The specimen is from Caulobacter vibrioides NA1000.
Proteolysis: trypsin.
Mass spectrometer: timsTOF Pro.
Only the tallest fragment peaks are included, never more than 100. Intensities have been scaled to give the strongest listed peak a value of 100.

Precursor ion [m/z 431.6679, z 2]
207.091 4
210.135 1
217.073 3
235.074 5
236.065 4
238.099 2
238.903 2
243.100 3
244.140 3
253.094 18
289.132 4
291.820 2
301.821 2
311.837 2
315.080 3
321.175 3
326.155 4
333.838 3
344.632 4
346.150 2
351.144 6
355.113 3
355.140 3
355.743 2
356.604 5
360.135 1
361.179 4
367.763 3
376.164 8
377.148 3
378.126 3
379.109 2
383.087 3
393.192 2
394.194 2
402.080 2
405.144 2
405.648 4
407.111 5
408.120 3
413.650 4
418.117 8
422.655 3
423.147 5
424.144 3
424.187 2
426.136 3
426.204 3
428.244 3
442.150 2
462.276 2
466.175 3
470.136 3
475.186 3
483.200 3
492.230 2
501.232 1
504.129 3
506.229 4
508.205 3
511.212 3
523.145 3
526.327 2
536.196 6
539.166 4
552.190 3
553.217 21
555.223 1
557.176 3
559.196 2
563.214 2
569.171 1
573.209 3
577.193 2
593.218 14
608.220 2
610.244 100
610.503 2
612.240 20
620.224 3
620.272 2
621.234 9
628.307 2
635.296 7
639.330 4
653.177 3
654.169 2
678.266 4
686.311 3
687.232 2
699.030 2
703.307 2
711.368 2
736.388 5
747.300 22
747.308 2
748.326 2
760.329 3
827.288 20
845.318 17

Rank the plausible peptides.
DHGC[+57.0215]SMR
Estimated confidence: high

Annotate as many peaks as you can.
| m/z | ion |
|---|---|
| 253.094 | b2 |
| 289.132 | y2-NH3 |
| 376.164 | y3-NH3 |
| 379.109 | int. C[+57.0215]SM |
| 393.192 | y3 |
| 422.655 | parent-H2O^2 |
| 423.147 | parent-NH3^2 |
| 442.150 | a4 |
| 470.136 | b4 |
| 536.196 | y4-NH3 |
| 539.166 | b5-H2O |
| 553.217 | y4 |
| 557.176 | b5 |
| 593.218 | y5-NH3 |
| 610.244 | y5 |
| 747.300 | y6 |

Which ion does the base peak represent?
m/z: 610.244 | Ion: y5 | Description: the last 5 residues (GCSMR), charge 1+

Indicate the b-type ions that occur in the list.
b2, b4 and b5.

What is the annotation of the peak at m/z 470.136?
The identity of the m/z 470.136 peak is b4: the first 4 residues (DHGC), charge 1+.